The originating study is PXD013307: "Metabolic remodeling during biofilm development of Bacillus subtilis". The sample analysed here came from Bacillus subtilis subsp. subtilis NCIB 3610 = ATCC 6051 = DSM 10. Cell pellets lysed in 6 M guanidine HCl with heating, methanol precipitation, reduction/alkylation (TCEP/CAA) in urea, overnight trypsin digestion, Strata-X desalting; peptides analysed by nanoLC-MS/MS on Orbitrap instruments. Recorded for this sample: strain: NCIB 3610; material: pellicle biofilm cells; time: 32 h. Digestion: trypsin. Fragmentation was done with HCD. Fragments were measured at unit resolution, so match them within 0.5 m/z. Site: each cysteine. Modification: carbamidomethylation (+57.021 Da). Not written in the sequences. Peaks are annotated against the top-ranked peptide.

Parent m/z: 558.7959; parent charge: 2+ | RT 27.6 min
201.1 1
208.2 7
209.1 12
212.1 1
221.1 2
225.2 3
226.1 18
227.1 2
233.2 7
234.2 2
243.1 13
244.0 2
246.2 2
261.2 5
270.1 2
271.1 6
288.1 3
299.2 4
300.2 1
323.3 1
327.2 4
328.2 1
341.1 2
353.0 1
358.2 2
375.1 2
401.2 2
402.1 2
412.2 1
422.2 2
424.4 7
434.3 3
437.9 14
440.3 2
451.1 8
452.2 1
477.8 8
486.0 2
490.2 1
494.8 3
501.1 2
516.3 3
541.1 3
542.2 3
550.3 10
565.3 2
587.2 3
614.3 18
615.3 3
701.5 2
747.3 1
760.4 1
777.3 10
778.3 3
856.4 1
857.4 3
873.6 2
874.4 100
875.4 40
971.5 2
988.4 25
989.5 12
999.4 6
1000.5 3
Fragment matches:
288.1: y2
451.1: y3
614.3: y4
777.3: y5
874.4: y6
437.9: y6^2+
988.4: y7
494.8: y7^2+
243.1: b2
271.1: y2-NH3
434.3: y3-NH3
857.4: y6-NH3
971.5: y7-NH3
225.2: b2-H2O
226.1: b2-NH3
452.2: y3 iso1
615.3: y4 iso1
778.3: y5 iso1
875.4: y6 iso1
989.5: y7 iso1
Assignment: KNPYYYLR (0.99)
Elemental formula: C54H77N13O13 | Precursor mass error: +0.8 ppm | Share of listed intensity explained: 68% | Cleavages seen: 6 of 7 | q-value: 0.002 | Source protein: Fructose-1,6-bisphosphatase class 3 (fbp, Q45597) | Position in protein: 498-505 | Order not fixed by the main ion series: L7-R8